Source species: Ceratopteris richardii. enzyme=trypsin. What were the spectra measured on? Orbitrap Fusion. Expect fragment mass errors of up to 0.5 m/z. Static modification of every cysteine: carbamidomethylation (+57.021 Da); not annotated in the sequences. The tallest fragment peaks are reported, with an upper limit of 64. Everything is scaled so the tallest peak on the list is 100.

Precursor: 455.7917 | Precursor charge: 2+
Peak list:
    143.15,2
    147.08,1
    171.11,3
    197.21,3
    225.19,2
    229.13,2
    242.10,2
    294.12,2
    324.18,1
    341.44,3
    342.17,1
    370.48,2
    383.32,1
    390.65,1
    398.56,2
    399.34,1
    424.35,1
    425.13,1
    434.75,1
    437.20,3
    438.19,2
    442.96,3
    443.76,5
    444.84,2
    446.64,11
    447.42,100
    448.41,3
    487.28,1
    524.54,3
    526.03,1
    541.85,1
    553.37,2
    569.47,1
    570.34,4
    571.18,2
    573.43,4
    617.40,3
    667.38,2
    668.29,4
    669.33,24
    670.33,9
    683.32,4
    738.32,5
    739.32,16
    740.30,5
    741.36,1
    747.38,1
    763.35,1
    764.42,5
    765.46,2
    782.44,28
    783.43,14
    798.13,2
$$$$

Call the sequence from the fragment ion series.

The 2+ precursor at m/z 455.7917 corresponds to a neutral mass of 909.569 Da.

The y series is read from the C-terminus and starts from water plus a proton (19.018):
y2 294.12: +275.10 = possibly C(+57.02) + D, or F + K/Q, or K/Q + M(+15.99)
y4 570.34: +276.22 = possibly E + F, or E + M(+15.99), or L/I + Y
y5 669.33: +98.99 = V
y6 782.44: +113.11 = L/I
Taking the last y ion from MH+ leaves 128.14 = K/Q

Start at 1.007 (a proton) and follow the b series from the N-terminus:
b2 242.10: +241.09 = possibly K/Q + L/I
b? 617.40: +375.30 = a stretch that the mass alone does not identify
b? 764.42: +147.02 = F
Step from the final b ion to the whole peptide (MH+ - H2O): 128.15 = K/Q

The steps fix (K/Q)LV<gap 276.22>F(K/Q), where a mass stands for residues that they leave open. Any L could be I.

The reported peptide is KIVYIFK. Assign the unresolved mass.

- YI: calculated 276.147, observed 276.22
Its calculated mass is 909.569 Da, and the precursor gives 909.569.

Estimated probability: 0.99
Fragment ions: 242.10 = b2 | 294.12 = y2 | 446.64 = precursor-18^2 | 570.34 = y4 | 617.40 = b5 | 669.33 = y5 | 670.33 = y5+i | 764.42 = b6 | 782.44 = y6 | 783.43 = y6+i